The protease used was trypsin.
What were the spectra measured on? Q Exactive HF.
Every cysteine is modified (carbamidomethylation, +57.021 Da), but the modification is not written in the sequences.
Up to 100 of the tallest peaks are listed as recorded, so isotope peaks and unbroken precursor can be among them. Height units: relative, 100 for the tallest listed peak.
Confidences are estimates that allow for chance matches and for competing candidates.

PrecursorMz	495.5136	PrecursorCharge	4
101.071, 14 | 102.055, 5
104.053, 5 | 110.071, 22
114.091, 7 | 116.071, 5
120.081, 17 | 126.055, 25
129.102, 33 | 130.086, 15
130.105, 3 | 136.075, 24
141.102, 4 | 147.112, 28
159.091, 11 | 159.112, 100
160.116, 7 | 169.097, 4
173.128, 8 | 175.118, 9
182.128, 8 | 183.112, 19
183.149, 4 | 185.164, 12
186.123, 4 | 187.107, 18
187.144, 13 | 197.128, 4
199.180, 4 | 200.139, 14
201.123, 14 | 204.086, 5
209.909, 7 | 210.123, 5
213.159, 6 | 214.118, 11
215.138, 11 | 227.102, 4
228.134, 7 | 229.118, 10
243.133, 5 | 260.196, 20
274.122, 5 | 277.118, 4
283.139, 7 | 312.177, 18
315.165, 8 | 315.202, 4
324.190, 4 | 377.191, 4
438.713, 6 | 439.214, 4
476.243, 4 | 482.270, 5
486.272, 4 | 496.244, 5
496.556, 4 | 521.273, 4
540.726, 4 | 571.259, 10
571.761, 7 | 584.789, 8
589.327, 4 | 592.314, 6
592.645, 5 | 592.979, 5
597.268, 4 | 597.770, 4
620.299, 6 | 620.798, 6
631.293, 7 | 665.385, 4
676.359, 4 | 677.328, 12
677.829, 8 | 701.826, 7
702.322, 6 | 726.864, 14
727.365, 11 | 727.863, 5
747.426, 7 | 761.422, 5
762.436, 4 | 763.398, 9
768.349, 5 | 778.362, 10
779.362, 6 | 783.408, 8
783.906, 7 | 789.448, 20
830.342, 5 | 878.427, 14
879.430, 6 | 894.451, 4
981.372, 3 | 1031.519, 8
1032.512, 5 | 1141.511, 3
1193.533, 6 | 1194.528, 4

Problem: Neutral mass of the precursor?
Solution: It comes to 1978.025 Da, via (m/z − 1.00728) × 4.

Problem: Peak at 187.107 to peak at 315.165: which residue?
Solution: The gap comes to 128.058. The residue that fits is glutamine (Q), residue mass 128.059.

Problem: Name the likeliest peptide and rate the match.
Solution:
- SVQVIVNAHHNDEYIIK (confident)

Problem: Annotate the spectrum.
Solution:
ion	m/z
a2+	159.11
y1-H2O+	129.10
y1+	147.11
imm. Y	136.08
imm. H	110.07
y2+	260.20
b2+	187.11
y1-NH3+	130.09
imm. Q	101.07
y12++	726.86
y3++	187.14
y11++	677.33
y12++ 13C	727.37
y13++	783.41
b3+	315.17
y11++ 13C	677.83
y9++	584.79
y8+	1031.52
y13++ 13C	783.91
a2+ 13C	160.12
imm. E	102.06
y12++ 13C2	727.86
y5-H2O++	324.19
y5+	665.39
y7+	894.45
b2-H2O+	169.10
y1-H2O+ 13C	130.11

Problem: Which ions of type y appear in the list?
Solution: y1, y2, y3, y5, y7, y8, y9, y11, y12 and y13.

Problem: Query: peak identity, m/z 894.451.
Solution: Peak at m/z 894.451, assigned y7+: the last 7 residues (NDEYIIK), charge 1+.

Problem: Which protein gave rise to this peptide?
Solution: Endothelin-converting enzyme 1-like (LOC116294768, A0A6P8HST7, Actinia tenebrosa), residues 200 to 216.

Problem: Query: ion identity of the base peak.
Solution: The ion at m/z 159.112 is a2+, corresponding to the first 2 residues (SV), charge 1+, minus CO.